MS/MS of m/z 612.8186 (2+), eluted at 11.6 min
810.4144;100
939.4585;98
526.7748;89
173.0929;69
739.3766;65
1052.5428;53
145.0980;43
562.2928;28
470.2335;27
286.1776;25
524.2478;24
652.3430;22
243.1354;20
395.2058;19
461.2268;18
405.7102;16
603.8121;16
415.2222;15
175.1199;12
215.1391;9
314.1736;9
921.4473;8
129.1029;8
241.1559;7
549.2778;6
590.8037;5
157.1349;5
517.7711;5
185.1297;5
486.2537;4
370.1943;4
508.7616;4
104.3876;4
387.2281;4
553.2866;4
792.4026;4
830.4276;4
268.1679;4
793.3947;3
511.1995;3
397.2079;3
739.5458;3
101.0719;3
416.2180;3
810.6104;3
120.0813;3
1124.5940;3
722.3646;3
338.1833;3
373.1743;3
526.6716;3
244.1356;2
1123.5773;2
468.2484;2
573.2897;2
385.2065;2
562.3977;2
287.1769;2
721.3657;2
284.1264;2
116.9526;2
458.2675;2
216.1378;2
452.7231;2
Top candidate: TALEASKEGYR
Assignment confidence: 0.99
Formula: C52H85N15O19
Intensity explained: 92%
Backbone bonds with an ion: 10 of 10
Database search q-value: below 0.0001
Protein match: TolC family protein (C3Y92_18560, A0A4V0YRA6)
Peak annotations: 145.0980 = a2, 157.1349 = AL-CO internal, 173.0929 = b2, 175.1199 = y1, 185.1297 = AL internal, 215.1391 = LE-CO internal, 243.1354 = LE internal, 268.1679 = b3-H2O, 286.1776 = b3, 314.1736 = ALE internal, 338.1833 = y2, 370.1943 = y6²⁺, 387.2281 = a4, 395.2058 = y3, 397.2079 = b4-H2O, 405.7102 = y7²⁺, 415.2222 = b4, 416.2180 = EASK internal, 461.2268 = y8-H2O²⁺, 468.2484 = b5-H2O, 470.2335 = y8²⁺, 486.2537 = b5, 517.7711 = y9-H2O²⁺, 524.2478 = y4, 526.7748 = y9²⁺, 553.2866 = y10-H2O²⁺, 562.2928 = y10²⁺, 573.2897 = b6, 603.8121 = parent-H2O²⁺, 652.3430 = y5, 721.3657 = y6-H2O, 739.3766 = y6, 792.4026 = y7-H2O, 793.3947 = y7-NH3, 810.4144 = y7, 830.4276 = b8, 921.4473 = y8-H2O, 939.4585 = y8, 1052.5428 = y9, 1123.5773 = y10

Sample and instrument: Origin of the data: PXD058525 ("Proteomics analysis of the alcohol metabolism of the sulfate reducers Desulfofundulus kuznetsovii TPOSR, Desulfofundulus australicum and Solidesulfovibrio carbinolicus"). The sample: material: cells; genotype: wild type; treatment: electron donor: methanol; dose: 20 mM; medium: sulfate basal medium with cobalt and vitamin B12; time: mid-exponential phase. Protease: trypsin. Instrument and fragmentation method: Orbitrap Exploris 480, HCD.